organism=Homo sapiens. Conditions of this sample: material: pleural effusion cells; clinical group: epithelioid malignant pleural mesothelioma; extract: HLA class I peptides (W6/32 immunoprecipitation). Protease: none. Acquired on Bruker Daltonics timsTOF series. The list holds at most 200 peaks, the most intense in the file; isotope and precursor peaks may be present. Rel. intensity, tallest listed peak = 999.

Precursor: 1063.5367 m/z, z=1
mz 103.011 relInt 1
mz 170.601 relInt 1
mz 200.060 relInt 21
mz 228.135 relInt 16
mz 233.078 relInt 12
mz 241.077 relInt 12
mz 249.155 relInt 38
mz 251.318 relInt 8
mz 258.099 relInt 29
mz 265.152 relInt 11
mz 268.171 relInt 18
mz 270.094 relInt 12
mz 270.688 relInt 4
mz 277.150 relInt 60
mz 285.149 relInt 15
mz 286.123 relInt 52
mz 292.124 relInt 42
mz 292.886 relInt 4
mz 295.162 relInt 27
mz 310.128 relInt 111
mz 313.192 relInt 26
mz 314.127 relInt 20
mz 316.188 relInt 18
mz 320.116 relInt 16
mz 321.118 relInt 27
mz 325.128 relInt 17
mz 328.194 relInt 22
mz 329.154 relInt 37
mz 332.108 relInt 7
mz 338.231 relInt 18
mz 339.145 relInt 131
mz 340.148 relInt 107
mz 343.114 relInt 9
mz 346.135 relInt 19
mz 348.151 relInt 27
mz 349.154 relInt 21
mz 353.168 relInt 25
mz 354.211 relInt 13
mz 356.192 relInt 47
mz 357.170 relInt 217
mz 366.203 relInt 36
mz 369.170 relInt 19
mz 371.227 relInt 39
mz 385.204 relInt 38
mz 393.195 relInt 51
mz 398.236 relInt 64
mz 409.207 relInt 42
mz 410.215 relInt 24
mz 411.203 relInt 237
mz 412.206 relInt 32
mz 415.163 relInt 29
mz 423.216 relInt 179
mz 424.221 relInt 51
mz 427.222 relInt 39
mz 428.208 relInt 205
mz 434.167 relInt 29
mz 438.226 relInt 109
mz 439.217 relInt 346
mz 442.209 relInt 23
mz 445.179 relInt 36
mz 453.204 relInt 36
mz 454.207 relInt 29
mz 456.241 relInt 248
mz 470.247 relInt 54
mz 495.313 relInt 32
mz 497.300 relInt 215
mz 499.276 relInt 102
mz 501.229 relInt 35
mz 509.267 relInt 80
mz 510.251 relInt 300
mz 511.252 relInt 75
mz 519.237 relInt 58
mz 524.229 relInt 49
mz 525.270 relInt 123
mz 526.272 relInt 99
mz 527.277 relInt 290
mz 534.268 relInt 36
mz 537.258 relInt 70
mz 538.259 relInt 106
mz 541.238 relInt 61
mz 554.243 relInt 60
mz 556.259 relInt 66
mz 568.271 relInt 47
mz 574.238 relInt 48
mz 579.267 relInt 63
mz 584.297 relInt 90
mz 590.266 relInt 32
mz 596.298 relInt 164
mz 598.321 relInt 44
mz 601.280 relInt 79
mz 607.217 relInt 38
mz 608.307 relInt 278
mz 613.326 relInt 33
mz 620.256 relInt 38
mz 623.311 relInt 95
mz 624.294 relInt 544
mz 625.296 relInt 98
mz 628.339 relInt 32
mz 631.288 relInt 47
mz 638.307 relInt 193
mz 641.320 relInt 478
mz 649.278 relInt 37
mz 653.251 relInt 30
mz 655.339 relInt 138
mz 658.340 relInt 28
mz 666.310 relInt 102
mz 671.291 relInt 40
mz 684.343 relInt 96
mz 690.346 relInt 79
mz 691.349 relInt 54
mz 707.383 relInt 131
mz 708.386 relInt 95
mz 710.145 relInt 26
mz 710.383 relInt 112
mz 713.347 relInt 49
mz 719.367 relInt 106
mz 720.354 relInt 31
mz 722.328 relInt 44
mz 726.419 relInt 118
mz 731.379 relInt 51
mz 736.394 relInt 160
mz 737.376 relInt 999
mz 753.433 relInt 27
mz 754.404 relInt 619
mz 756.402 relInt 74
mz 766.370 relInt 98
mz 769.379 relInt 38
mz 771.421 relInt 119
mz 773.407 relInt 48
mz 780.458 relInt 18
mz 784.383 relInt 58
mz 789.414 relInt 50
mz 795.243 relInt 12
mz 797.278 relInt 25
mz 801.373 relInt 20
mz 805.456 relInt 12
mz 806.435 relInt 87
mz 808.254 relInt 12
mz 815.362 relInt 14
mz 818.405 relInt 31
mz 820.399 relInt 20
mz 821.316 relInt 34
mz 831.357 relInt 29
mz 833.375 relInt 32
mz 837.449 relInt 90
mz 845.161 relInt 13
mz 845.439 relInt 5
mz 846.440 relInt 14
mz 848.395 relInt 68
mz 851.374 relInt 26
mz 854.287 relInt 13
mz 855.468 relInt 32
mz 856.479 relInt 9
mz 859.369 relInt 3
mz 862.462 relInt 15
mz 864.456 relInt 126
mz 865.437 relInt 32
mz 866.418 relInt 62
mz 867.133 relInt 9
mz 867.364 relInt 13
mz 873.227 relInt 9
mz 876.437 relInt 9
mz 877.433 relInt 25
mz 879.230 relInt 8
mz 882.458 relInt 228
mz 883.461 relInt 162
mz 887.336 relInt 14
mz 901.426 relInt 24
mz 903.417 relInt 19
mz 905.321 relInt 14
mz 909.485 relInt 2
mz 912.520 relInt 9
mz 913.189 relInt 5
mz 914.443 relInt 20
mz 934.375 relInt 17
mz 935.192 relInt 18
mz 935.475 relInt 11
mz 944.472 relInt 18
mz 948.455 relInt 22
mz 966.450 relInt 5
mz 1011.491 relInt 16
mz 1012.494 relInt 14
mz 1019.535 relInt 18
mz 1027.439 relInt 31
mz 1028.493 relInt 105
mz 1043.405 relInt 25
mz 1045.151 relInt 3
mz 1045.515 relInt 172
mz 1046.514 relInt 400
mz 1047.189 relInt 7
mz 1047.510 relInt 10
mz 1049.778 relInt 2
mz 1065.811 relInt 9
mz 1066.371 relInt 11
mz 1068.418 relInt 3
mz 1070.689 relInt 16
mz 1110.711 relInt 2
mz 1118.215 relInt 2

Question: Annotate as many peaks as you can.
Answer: {"310.13": "y2+", "423.22": "y3+", "537.26": "y4+", "608.31": "y5+", "707.38": "y6+", "806.44": "y7+", "935.48": "y8+", "258.10": "b2+", "357.17": "b3+", "456.24": "b4+", "527.28": "b5+", "641.32": "b6+", "754.40": "b7+", "882.46": "b8+", "292.12": "y2-H2O+", "690.35": "y6-NH3+", "789.41": "y7-NH3+", "438.23": "b4-H2O+", "439.22": "b4-NH3+", "509.27": "b5-H2O+", "510.25": "b5-NH3+", "623.31": "b6-H2O+", "624.29": "b6-NH3+", "736.39": "b7-H2O+", "737.38": "b7-NH3+", "864.46": "b8-H2O+", "865.44": "b8-NH3+", "499.28": "a5+", "613.33": "a6+", "1045.52": "precursor-H2O+", "1046.51": "precursor-NH3+", "228.14": "internal NL", "285.15": "internal VAN", "356.19": "internal NLQ", "398.24": "internal VANL", "427.22": "internal ANLQ", "424.22": "y3+ 13C", "511.25": "b5-NH3+ 13C", "625.30": "b6-NH3+ 13C", "691.35": "y6-NH3+ 13C", "708.39": "y6+ 13C", "883.46": "b8+ 13C", "1047.51": "precursor-NH3+ 13C"}

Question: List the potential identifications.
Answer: QEVVANLQY
Confidence: 99%

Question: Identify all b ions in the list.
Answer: b2, b3, b4, b5, b6, b7 and b8.

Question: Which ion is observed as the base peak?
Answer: That peak, m/z 737.376, is b7-NH3+: the first 7 residues (QEVVANL), charge 1+ after loss of ammonia.

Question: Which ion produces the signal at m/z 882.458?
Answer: Identity of m/z 882.458: b8+ - the first 8 residues (QEVVANLQ), charge 1+.